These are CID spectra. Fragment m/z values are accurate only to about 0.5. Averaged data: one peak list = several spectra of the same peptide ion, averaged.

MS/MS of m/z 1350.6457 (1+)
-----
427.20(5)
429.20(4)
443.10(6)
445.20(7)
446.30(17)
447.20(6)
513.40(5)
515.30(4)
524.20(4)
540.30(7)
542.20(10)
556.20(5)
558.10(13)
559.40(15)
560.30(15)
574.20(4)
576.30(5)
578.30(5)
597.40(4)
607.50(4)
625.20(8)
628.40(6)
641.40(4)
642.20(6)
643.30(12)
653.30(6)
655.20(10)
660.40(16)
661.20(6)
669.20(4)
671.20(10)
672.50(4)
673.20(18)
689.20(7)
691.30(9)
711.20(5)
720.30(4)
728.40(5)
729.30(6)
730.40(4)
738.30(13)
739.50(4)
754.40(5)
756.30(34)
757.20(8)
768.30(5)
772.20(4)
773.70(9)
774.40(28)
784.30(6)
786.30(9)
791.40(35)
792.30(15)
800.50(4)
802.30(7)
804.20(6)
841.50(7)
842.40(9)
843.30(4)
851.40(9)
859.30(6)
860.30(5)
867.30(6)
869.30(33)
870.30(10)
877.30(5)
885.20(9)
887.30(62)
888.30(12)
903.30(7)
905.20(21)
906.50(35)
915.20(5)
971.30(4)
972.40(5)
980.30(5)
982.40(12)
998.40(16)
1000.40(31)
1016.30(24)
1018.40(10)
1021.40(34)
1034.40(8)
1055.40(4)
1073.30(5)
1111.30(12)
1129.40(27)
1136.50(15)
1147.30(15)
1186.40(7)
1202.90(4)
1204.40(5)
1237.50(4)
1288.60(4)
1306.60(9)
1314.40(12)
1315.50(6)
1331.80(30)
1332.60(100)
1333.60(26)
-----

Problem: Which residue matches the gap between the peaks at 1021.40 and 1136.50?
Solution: The difference is 115.10, which corresponds to aspartate (D), residue mass 115.03.

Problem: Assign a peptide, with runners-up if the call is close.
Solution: LTDDDMTIIEGK [99%]

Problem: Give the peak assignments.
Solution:
| m/z | ion |
|---|---|
| 446.30 | y4 |
| 447.20 | y4 M+1 |
| 559.40 | y5 |
| 560.30 | b5 |
| 660.40 | y6 |
| 673.20 | b6-H2O |
| 691.30 | b6 |
| 774.40 | y7-NH3 or b7-H2O |
| 791.40 | y7 |
| 887.30 | b8-H2O |
| 888.30 | b8-H2O M+1 |
| 906.50 | y8 |
| 1000.40 | b9-H2O |
| 1018.40 | b9 |
| 1021.40 | y9 |
| 1136.50 | y10 |
| 1332.60 | precursor-H2O |